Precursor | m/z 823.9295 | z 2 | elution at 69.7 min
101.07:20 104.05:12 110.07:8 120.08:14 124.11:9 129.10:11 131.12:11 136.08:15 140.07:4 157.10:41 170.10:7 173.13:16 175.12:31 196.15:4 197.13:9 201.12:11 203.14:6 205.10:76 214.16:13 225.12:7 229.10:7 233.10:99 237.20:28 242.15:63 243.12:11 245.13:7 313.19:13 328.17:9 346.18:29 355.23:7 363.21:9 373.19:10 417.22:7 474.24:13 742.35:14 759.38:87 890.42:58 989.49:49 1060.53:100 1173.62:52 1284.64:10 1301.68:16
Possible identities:
* TMLQIAVMPMLNER, probability 99%
Precursor mass error: +5.5 ppm; Explained intensity: 78%; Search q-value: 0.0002; Protein match: Phospholipid transfer protein (PLTP, F7CR03); Order taken from the database: T1-M2, P9-E13
Assigned peaks:
m/z 1060.53: y9
m/z 233.10: b2
m/z 759.38: y6
m/z 205.10: a2
m/z 242.15: internal LQ
m/z 890.42: y7
m/z 1173.62: y10
m/z 989.49: y8
m/z 175.12: y1
m/z 346.18: b3
m/z 101.07: Q immonium
m/z 1301.68: y11
m/z 742.35: y6-NH3
m/z 474.24: b4
m/z 214.16: internal LQ-CO
m/z 313.19: internal QIA
m/z 104.05: M immonium
m/z 373.19: internal MLQ
m/z 1284.64: y11-NH3
m/z 328.17: b3-H2O
m/z 229.10: internal MP
m/z 355.23: internal LQI
m/z 245.13: internal ML

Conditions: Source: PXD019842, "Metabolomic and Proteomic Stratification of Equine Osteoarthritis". Origin (species): Equus caballus. The sample: material: synovial fluid; extract: ProteoMiner depleted. The proteins underwent trypsin digestion. Spectrometer: Q Exactive.